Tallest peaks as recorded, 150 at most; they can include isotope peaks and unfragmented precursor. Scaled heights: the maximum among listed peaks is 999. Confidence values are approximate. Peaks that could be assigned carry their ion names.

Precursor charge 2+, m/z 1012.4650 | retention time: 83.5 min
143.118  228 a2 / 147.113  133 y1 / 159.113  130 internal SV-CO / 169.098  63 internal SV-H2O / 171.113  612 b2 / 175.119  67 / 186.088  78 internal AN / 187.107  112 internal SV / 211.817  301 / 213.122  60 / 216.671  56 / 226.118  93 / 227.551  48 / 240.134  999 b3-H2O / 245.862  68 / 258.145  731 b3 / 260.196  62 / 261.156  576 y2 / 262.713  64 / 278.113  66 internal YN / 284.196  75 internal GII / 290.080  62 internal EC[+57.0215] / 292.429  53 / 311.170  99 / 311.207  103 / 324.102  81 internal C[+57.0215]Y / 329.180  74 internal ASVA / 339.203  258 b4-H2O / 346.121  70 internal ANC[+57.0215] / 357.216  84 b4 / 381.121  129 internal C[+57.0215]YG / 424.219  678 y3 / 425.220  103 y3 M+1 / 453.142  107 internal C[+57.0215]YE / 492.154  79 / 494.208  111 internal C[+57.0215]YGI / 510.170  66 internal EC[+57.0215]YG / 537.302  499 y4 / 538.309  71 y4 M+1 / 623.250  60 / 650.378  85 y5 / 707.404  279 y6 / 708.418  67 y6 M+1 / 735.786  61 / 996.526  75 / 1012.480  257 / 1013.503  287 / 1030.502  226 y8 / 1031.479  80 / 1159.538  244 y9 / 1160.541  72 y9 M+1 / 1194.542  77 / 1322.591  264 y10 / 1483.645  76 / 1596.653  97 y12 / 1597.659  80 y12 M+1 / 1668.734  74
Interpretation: VASVANC[+57.0215]YEC[+57.0215]YGIIYNK, probability 0.99
PTMs: carbamidomethylation on C7 and carbamidomethylation on C10 | Calculated monoisotopic mass: 2022.9179 Da | Matched intensity: 78% | Bonds covered: 13 of 16 | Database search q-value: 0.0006

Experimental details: Recorded for this sample: organism: human gut metagenome; material: feces. Peptides were generated by digestion with trypsin. Instrument used: Q Exactive HF.